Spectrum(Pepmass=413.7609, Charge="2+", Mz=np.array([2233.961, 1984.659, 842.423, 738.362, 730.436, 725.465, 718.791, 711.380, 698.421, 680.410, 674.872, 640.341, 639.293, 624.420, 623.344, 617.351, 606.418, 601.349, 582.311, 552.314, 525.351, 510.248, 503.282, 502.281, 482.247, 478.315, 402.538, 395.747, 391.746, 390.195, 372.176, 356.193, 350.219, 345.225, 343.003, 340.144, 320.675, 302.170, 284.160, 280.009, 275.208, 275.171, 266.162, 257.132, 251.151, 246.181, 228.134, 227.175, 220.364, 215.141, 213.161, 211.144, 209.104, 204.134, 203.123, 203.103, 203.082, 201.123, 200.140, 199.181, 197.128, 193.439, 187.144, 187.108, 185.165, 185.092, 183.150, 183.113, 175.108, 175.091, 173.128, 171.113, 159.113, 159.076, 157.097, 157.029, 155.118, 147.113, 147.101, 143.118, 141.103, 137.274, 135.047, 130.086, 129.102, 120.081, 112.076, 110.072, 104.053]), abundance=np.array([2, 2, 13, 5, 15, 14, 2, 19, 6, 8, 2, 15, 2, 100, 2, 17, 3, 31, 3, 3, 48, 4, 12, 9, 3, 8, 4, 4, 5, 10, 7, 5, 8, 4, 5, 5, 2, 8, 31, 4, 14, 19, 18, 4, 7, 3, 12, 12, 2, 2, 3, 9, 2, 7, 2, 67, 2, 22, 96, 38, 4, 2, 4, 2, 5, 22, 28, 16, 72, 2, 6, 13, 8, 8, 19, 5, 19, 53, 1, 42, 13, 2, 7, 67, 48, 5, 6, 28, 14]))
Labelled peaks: imm H (110.07) | y1-H2O (129.10) | y1-NH3 (130.09) | y1 (147.11) | internal TV-CO (173.13) | a2 (175.11) | internal TV-H2O (183.11) | b2-H2O (185.09) | internal VL-CO (185.17) | internal TV (201.12) | b2 (203.10) | internal VL (213.16) | internal LH (251.15) | internal HK (266.16) | y2 (275.21) | b3-H2O (284.16) | b3 (302.17) | internal VLH (350.22) | internal VLHK (478.32) | y4 (525.35) | b5 (552.31) | y5 (624.42) | b6 (680.41) | y6 (725.47)
Call: TTVLHKK (0.95)
Mods: none
Elemental formula: C37H67N11O10
Calculated monoisotopic mass: 825.5072 Da
Cleavages seen: 5 of 6
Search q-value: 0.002
Measured neutral mass: 825.507 Da
Peptide ends: one end was not made by the enzyme

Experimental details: Species: Bacillus subtilis subsp. subtilis str. 168. Recorded for this sample: strain: 168. The sample was digested using trypsin. The measurements were made on Q Exactive.